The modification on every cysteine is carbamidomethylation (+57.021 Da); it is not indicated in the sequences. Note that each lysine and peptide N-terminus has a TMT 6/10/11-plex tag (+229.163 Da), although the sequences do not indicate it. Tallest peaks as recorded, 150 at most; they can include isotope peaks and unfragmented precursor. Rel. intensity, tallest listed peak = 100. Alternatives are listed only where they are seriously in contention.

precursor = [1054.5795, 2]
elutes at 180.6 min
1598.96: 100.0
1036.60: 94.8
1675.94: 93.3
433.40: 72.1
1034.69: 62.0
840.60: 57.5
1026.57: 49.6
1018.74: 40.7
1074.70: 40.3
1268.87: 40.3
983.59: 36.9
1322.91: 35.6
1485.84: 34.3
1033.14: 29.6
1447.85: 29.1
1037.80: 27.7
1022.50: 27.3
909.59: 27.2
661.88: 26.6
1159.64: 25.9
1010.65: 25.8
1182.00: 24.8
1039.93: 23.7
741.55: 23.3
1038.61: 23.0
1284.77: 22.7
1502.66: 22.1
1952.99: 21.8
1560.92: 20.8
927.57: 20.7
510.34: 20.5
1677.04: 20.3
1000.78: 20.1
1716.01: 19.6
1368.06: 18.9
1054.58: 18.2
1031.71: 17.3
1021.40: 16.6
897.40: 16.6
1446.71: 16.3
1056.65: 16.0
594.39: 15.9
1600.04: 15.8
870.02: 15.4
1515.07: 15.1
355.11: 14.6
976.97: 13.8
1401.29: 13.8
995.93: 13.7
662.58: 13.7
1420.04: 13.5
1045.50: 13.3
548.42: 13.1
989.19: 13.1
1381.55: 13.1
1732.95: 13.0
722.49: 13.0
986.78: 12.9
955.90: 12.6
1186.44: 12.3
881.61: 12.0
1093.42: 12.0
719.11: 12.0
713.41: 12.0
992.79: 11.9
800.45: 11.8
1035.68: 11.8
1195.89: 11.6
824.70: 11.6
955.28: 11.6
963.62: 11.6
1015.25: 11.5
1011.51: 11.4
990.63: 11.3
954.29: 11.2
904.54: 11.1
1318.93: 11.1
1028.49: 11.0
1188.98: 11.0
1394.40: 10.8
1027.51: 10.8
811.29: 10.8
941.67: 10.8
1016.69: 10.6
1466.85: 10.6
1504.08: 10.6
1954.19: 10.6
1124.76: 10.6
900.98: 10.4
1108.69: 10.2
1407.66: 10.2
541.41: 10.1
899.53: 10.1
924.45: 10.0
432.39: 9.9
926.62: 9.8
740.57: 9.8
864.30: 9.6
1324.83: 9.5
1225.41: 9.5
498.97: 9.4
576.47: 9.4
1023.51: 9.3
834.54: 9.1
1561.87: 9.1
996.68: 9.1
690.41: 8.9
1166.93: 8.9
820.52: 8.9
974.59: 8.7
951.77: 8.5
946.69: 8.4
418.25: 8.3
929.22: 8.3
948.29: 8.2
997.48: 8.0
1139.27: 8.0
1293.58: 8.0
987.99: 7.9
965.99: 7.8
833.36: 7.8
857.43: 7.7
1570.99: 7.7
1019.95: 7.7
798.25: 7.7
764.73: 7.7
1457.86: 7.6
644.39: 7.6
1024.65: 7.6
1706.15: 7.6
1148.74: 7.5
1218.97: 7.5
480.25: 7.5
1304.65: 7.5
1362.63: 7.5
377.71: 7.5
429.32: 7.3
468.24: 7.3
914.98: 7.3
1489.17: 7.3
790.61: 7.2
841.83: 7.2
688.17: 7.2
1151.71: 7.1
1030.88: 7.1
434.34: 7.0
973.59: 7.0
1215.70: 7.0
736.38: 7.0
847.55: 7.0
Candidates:
- YSNFVSFPLYLN(deam)GK [99%]
Monoisotopic mass: 2107.1396 Da; Precursor mass error: +2.3 ppm; Bonds covered: 11 of 13; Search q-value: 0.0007; Species: Mus musculus
What each peak is: y2 433.40, y2 13C 434.34, y3 548.42, b3-H2O 576.47, b3 594.39, b4 741.55, y5 824.70, b5 840.60, a6 899.53, b6-H2O 909.59, b6 927.57, y7 1034.69, y7 13C 1035.68, b7-H2O 1056.65, b7 1074.70, y9 1268.87, b9 1284.77, y10 1368.06, b10 1447.85, y11 1515.07, b11 1560.92, b11 13C 1561.87, b12 1675.94, b12 13C 1677.04, y13 1716.01, b13 1732.95

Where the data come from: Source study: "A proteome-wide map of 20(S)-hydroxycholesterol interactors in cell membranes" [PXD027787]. Taxonomy: Mus musculus. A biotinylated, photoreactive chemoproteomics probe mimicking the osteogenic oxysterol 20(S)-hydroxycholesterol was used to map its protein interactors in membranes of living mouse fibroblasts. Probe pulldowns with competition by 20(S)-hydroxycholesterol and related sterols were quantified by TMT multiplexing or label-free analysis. Sample details: strain: NIH3T3; material: cell lysate; extract: biotinylated 20(S)-hydroxycholesterol probe pulldown; method: TMT10plex labelling, real-time search. Protease: trypsin. These are CID spectra. Fragment masses are of low resolution, good to about 0.5 m/z.